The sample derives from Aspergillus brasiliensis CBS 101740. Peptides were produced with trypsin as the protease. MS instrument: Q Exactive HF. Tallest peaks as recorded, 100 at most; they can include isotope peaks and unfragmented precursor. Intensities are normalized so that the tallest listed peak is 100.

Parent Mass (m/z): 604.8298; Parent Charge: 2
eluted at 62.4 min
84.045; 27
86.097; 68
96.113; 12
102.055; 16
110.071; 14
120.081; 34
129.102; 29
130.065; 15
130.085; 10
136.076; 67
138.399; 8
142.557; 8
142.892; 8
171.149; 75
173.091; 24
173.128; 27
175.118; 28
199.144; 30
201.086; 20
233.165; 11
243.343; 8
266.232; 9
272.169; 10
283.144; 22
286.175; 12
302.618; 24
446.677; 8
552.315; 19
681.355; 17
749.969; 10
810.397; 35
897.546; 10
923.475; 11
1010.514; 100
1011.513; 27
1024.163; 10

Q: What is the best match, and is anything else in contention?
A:
  VVSLEEYLTR (99%)

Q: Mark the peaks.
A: y1 = 175.12, y4 = 552.32, y5 = 681.36, y6 = 810.40, y7 = 923.48, y8 = 1010.51, b2 = 199.14, b3 = 286.18, a2 = 171.15, imm. E-H2O = 84.05, imm. L/I = 86.10, imm. E = 102.06, imm. Y = 136.08, y8 isotope = 1011.51

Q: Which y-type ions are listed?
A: y1, y4, y5, y6, y7 and y8.